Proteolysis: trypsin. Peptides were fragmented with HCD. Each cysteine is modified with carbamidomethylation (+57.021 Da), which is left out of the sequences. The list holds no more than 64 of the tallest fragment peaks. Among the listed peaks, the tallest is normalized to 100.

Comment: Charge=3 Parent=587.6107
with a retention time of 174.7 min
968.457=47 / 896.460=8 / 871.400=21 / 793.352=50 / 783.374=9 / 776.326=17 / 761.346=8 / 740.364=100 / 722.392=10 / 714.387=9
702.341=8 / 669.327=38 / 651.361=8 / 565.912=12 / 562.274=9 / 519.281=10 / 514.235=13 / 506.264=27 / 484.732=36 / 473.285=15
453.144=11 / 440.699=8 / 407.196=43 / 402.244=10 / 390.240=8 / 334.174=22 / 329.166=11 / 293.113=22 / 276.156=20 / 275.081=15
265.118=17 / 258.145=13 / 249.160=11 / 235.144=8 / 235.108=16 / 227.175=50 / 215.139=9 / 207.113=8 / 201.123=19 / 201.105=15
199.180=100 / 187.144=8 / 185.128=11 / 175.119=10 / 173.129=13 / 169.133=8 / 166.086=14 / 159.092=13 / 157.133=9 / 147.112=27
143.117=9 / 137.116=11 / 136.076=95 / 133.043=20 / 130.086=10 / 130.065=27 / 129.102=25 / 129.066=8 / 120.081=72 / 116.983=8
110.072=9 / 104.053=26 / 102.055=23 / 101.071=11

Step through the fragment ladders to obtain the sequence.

In neutral form, the 3+ precursor at m/z 587.6107 has a mass of 1759.810 Da.

y ladder from the C-terminus, baseline water + proton = 19.018:
y1 147.112: +128.094 = K
y2 276.156: +129.044 = E
y3 407.196: +131.040 = M
y4 506.264: +99.068 = V
y5 669.327: +163.063 = Y
y6 740.364: +71.037 = A
y7 871.400: +131.036 = M
y8 968.457: +97.057 = P
From the final y ion to the full peptide (MH+): 792.36 = a stretch of undetermined residues

Reading the b ions from the N-terminus, with a proton (1.007) as the start:
b2 227.175: +226.168 = possibly L/I + L/I
b3 390.240: +163.065 = Y
b4 519.281: +129.041 = E
b6 793.352: +274.071 = a gap that could be C(+57.02) + N

Putting the steps together: (226.168 Da)YE(274.071 Da)PMAYVMEK. This is not a full sequence.

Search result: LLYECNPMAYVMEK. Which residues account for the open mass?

LL accounts for the 226.168 gap (calc. 226.168).
C[+57.0215]N accounts for the 274.071 gap (calc. 274.074).
Its calculated mass is 1759.798 Da, and the precursor gives 1759.810.

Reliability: high
Labelled peaks:
147.112 y1
276.156 y2
407.196 y3
506.264 y4
669.327 y5
740.364 y6
871.400 y7
968.457 y8
484.732 y8++
227.175 b2
390.240 b3
519.281 b4
793.352 b6
129.102 y1-H2O
130.086 y1-NH3
258.145 y2-H2O
776.326 b6-NH3
199.180 a2
207.113 AY-CO internal
235.108 AY internal
265.118 YE-CO internal
275.081 CN internal
293.113 YE internal
334.174 AYV internal
453.144 YEC internal
102.055 imm E
104.053 imm M
133.043 imm C(cam)
136.076 imm Y